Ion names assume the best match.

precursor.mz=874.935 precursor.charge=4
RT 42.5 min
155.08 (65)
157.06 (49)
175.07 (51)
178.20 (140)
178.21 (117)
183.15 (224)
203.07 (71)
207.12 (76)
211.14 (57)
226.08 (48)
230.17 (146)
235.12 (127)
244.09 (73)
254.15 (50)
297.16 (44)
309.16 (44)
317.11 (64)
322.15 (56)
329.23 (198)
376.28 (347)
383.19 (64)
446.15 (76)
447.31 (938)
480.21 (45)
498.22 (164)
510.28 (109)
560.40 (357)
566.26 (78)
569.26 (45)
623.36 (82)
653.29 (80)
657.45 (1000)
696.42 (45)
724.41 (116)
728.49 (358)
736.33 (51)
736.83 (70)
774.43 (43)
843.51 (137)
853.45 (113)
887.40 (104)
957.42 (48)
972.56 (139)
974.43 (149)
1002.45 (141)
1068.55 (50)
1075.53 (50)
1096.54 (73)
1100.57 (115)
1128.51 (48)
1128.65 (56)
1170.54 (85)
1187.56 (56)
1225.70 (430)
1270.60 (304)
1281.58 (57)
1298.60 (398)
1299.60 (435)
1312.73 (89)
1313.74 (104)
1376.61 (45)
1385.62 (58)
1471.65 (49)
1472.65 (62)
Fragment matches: internal PG at 155.08; a_2+ at 175.07; internal PI-CO at 183.15; b_2+ at 203.07; internal PH-CO at 207.12; internal PI at 211.14; internal NE-H2O at 226.08; tag ion at 230.17; internal PH at 235.12; internal NE at 244.09; internal PGV at 254.15; internal PAQ at 297.16; internal PPN at 309.16; b_3+ at 317.11; internal SPH at 322.15; y_4++ at 329.23; y_1+ at 376.28; internal PGVE at 383.19; b_4+ at 446.15; y_2+ at 447.31; internal PGVED at 498.22; y_3+ at 560.40; internal PPNAGE at 566.26; internal PGVEDA at 569.26; y_4+ at 657.45; y_5+ at 728.49; y_6+ at 843.51; y_7+ at 972.56; b_9+ at 1002.45; y_9+ at 1128.65; b_11+ at 1170.54; y_10+ at 1225.70; a_12+ at 1270.60; b_12-NH3+ at 1281.58; b_12+ at 1298.60; b_12+ isotope at 1299.60; y_11+ at 1312.73; y_11+ isotope at 1313.74; b_27-NH3++ at 1376.61
Assignment: SDNEETLGRPAQPPNAGESPHSPGVEDAPIAK(+229.16) - 99%
Chemical formula: C145[13C]4H235N42[15N]O54
Intensity explained: 79%
Bonds covered: 16 of 31
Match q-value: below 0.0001
From protein: LIM domain and actin-binding protein 1 (Lima1, Q9ERG0)
Protein positions: 467-498
Measured neutral mass: 3495.711 Da
Order taken from the database: S1-D2, E5-R9, P10-A11, P13-H21, G24-V25

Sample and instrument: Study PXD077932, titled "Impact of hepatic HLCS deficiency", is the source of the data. This sample is of Mus musculus origin. Conditions of this sample: run type: fraction series; material: liver; genotype: Hlcs floxed; time: 24 h fasted; tmt mix: eGFP-injected control and iCre-injected Hlcs liver knockout; fraction: 3. Proteins were cut into peptides with trypsin. MS2 spectra: HCD, acquired on Orbitrap Fusion Lumos.